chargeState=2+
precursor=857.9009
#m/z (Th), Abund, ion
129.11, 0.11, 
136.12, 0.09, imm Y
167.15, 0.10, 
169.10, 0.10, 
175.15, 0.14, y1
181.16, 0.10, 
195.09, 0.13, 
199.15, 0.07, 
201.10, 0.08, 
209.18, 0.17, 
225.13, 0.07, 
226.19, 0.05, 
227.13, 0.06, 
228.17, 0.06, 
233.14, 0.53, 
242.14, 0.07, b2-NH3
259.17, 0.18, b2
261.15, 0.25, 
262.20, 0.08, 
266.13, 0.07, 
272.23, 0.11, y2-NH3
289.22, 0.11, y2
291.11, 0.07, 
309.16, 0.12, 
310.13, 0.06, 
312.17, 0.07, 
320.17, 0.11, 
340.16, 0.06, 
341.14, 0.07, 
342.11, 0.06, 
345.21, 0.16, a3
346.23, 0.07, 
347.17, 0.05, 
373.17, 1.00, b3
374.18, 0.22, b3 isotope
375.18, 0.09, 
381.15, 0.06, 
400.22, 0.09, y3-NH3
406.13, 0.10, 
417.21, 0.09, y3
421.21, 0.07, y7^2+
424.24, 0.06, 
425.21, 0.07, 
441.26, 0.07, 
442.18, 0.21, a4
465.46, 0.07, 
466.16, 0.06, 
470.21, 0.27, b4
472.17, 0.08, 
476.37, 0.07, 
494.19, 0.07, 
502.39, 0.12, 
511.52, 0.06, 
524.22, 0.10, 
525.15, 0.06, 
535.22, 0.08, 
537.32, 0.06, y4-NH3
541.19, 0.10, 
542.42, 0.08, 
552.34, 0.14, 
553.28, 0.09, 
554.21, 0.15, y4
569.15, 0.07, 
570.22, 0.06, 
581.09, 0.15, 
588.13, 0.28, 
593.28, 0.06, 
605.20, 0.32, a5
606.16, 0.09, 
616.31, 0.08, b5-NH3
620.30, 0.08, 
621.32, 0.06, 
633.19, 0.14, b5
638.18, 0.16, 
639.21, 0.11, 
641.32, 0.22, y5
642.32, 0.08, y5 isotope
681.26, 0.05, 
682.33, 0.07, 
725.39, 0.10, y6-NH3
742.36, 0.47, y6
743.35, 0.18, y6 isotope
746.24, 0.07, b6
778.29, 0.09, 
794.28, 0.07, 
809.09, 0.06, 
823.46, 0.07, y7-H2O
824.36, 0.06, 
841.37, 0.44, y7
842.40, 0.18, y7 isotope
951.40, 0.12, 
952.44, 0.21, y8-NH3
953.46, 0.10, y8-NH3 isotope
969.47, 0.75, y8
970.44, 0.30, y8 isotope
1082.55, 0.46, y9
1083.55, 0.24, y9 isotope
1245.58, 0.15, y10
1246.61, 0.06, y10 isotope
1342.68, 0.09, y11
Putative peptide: [Ammonia-loss]-QM[Oxidation]NPYIQVTSHQNR
Confidence: 0.99
Other candidates: none
Modifications: ammonia loss on the N-terminus and oxidation on M2
Theoretical neutral mass: 1713.7893 Da
Intensity explained: 56%
Cleavages seen: 12 of 13
Precursor neutral mass: 1713.787 Da
Order not shown by the fragments: Q1-M2

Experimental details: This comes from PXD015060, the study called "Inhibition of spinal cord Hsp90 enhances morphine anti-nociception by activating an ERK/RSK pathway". Organism: Mus musculus. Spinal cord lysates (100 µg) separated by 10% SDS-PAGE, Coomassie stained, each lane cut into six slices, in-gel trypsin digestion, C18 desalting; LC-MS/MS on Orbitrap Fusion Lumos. Conditions of this sample: material: spinal cord lysate; extract: SDS-PAGE gel slice, in-gel trypsin digest. Spectra were acquired on Orbitrap Fusion Lumos. Fragments were measured at unit resolution, so match them within 0.5 m/z.